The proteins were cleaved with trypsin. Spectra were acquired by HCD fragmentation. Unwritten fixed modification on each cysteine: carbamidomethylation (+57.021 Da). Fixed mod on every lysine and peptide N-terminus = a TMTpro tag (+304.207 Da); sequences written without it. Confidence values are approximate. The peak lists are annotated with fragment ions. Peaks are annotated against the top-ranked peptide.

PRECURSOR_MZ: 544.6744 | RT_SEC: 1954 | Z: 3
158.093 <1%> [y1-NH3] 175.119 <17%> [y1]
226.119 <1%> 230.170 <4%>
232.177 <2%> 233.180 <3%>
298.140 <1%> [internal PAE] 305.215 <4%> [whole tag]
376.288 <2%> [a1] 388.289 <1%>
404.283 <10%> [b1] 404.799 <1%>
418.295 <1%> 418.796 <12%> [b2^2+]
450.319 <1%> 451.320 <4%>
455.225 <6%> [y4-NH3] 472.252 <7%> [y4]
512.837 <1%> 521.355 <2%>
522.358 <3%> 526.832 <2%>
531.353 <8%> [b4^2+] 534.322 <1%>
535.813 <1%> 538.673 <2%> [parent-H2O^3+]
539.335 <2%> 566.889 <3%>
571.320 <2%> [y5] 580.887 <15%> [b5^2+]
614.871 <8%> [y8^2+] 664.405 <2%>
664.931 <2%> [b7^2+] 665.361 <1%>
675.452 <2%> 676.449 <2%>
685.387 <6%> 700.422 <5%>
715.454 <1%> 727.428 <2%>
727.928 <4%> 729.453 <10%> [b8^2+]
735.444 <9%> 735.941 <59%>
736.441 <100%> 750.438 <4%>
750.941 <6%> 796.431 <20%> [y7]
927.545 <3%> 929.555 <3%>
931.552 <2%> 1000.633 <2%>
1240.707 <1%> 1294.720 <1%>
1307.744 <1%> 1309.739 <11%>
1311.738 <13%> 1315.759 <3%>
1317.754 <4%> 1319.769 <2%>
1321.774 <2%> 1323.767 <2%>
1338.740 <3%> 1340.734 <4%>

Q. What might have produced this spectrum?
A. VKPQVPAER
Certainty: 0.99

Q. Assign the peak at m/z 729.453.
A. For m/z 729.453, the assignment is b8^2+: the first 8 residues (VKPQVPAE), charge 2+.

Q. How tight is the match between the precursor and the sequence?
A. The m/z calculates to 544.6745, so the error is -0.1 ppm.

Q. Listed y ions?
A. y1, y4, y5, y7 and y8.

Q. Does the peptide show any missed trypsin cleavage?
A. No.